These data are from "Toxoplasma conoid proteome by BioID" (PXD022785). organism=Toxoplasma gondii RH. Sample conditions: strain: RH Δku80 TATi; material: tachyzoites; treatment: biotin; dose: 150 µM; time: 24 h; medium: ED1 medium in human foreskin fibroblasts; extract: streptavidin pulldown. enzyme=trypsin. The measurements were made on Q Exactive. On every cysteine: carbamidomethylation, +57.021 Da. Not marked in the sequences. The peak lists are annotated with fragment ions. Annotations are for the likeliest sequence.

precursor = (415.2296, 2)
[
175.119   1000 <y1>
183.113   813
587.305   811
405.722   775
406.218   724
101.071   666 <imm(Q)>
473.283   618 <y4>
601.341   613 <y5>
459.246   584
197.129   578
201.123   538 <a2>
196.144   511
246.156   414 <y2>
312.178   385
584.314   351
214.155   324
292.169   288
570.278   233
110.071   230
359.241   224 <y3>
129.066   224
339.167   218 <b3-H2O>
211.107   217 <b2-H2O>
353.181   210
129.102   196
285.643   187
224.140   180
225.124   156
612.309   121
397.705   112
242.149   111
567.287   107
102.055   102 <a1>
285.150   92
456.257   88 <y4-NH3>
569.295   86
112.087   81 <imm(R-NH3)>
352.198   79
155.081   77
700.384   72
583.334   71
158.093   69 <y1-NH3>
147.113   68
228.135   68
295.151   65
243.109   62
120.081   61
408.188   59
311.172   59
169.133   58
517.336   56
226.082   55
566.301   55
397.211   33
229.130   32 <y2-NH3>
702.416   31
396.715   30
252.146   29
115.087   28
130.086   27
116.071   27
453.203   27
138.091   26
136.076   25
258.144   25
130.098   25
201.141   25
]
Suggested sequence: EVQNLAR (secure, 98%)
Intensity explained: 33%; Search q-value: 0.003; Protein: RNA helicase (BN1205_060670, B9PVZ6); Position in protein: 320-326; Order not shown by the fragments: E1-V2